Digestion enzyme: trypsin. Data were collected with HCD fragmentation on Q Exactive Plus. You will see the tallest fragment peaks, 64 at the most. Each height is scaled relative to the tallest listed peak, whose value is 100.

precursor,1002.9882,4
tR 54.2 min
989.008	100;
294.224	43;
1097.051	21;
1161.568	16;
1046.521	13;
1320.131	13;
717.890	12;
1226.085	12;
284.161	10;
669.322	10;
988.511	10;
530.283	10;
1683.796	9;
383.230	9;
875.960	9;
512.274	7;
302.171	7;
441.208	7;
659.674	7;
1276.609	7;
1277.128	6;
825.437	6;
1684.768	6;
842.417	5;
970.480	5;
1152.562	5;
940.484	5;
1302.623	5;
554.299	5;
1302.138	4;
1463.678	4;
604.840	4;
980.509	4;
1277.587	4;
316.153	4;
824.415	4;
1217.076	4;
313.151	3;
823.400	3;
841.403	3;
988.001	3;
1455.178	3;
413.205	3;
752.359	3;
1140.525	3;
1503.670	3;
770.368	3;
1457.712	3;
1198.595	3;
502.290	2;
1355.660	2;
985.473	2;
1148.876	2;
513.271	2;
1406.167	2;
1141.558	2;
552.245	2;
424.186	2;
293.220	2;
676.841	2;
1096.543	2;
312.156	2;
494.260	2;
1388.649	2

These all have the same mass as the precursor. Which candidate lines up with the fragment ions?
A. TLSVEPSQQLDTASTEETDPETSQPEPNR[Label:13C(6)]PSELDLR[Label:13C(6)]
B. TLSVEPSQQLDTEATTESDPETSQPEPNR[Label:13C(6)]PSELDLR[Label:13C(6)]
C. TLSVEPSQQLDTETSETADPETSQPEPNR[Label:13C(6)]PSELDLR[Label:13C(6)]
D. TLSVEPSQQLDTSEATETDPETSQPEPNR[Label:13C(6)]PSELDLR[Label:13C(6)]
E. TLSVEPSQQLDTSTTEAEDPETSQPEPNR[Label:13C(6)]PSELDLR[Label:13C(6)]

A. b and y ions matched in the spectrum: 23 for A, 17 for B, 17 for C, 19 for D and 18 for E.

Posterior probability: 99%
Assignments: 294.224 y2 | 604.840 y10²⁺ | 717.890 y12²⁺ | 825.437 y14²⁺ | 875.960 y15²⁺ | 940.484 y16²⁺ | 989.008 y17²⁺ | 659.674 y17³⁺ | 1046.521 y18²⁺ | 1097.051 y19²⁺ | 1161.568 y20²⁺ | 1226.085 y21²⁺ | 1276.609 y22²⁺ | 1320.131 y23²⁺ | 1355.660 y24²⁺ | 1406.167 y25²⁺ | 1463.678 y26²⁺ | 302.171 b3 | 530.283 b5 | 842.417 b8 | 970.480 b9 | 1198.595 b11 | 1457.712 b14 | 1152.562 y20-H2O²⁺ | 1217.076 y21-H2O²⁺ | 1455.178 y26-NH3²⁺ | 284.161 b3-H2O | 383.230 b4-H2O | 512.274 b5-H2O | 824.415 b8-H2O | 502.290 a5 | 313.151 int. PSQ | 316.153 int. SVE | 413.205 int. SVEP | 441.208 int. PSQQ | 669.322 int. PSQQLD